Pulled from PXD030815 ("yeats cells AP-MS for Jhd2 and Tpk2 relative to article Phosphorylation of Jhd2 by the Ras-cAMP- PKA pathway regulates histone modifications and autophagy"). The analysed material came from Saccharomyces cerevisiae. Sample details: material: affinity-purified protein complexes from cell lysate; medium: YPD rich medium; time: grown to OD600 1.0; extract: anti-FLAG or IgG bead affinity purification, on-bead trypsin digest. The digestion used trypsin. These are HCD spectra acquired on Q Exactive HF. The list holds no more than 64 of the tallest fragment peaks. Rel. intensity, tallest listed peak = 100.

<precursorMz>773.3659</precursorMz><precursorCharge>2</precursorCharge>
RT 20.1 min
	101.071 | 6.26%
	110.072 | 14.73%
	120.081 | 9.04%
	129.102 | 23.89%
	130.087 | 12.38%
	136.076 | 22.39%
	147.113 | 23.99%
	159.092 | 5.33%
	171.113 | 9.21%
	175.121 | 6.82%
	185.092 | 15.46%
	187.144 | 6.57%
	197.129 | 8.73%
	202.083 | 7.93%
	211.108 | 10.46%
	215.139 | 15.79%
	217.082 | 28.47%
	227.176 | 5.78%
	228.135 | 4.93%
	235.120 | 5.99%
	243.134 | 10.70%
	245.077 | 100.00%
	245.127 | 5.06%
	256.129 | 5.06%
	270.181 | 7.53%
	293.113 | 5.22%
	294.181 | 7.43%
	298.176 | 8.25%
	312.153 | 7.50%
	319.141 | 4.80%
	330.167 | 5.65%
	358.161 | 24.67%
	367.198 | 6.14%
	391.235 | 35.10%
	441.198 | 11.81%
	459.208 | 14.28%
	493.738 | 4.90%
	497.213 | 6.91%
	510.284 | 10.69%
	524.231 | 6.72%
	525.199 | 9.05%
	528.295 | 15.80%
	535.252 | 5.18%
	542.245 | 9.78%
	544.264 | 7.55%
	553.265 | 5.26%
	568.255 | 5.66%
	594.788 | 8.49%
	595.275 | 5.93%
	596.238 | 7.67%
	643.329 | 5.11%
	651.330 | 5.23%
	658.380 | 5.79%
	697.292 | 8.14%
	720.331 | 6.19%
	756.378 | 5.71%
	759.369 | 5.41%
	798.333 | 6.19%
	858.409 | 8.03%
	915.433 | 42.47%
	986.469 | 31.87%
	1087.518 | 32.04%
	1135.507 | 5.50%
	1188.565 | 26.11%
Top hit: DELTTAGSQDHPFK, probability 99%
Modifications: none
Monoisotopic mass: 1544.7107 Da
Explained intensity: 73%
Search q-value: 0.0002
Protein: Asparagine--tRNA ligase, cytoplasmic (DED81, P38707)
Precursor neutral mass: 1544.717 Da
Matched peaks: [(101.07, "imm. Q"), (110.07, "imm. H"), (120.08, "imm. F"), (129.10, "y1-H2O"), (130.09, "y1-NH3"), (147.11, "y1"), (187.14, "int. LT-CO"), (197.13, "int. LT-H2O"), (215.14, "int. LT"), (217.08, "a2"), (235.12, "int. HP"), (243.13, "int. EL"), (245.08, "b2"), (245.13, "int. PF"), (294.18, "y2"), (330.17, "a3"), (358.16, "b3"), (391.24, "y3"), (441.20, "b4-H2O"), (459.21, "b4"), (493.74, "y9^2"), (497.21, "int. DHPF"), (510.28, "y4-H2O"), (528.30, "y4"), (535.25, "y10-H2O^2"), (542.25, "b5-H2O"), (544.26, "y10^2"), (594.79, "y11^2"), (651.33, "y12^2"), (858.41, "y7"), (915.43, "y8"), (986.47, "y9"), (1087.52, "y10"), (1188.57, "y11")]